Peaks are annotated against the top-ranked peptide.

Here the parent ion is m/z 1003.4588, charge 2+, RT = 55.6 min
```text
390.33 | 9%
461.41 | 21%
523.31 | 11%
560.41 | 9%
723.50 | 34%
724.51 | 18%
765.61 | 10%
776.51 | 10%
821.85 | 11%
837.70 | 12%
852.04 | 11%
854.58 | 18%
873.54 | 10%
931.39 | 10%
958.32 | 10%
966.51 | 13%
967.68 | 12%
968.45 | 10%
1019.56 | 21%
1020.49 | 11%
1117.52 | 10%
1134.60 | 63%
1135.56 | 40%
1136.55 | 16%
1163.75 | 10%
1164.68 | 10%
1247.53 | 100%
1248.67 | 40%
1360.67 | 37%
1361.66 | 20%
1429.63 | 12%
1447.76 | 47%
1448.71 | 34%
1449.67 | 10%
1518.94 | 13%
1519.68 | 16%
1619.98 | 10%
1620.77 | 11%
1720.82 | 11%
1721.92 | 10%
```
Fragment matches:
390.33: y_4
461.41: y_5 +A
560.41: y_6 +V
776.51: y_8 +DT
1019.56: y_9 +Y[+79.9663]
1134.60: y_10 +D
1247.53: y_11 +L
1360.67: y_12 +L
1447.76: y_13 +S
1518.94: y_14 +A
1619.98: y_15 +T
1720.82: y_16 +T
1117.52: y_10-17
852.04: y_16-18^2
854.58: b_8-18
1020.49: y_9 M+1
1135.56: y_10 M+1
1248.67: y_11 M+1
1361.66: y_12 M+1
1448.71: y_13 M+1
1721.92: y_16 M+1
Possible sequences:
- WVTTASLLDY[+79.9663]DTVAGADK 99%
Modifications: phosphorylation on Y10; Molecular formula: C86H133N20O33P; Monoisotopic mass: 2004.9082 Da; Explained intensity: 69%; Bonds covered: 12 of 17; Source protein: Splicing factor 3B subunit 3 (SF3B3, Q15393); Position in protein: 1032-1049; Taxon: Homo sapiens; Stretches of unproven order: W1-V2, D11-T12, G15-K18

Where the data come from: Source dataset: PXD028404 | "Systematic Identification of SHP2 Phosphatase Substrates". The sample material stems from Homo sapiens. Conditions of this sample: strain: HEK293 SHP2 knockout; material: cells; genotype: SHP2 C459S/D425A substrate-trapping mutant; treatment: EGF; extract: global, PT66 phosphotyrosine antibody and PolyMAC enrichment. The protein sample was treated with trypsin for digestion. Instrument = LTQ Orbitrap Velos; fragmentation = CID. Low-resolution MS/MS; allow 0.5 m/z on fragment masses.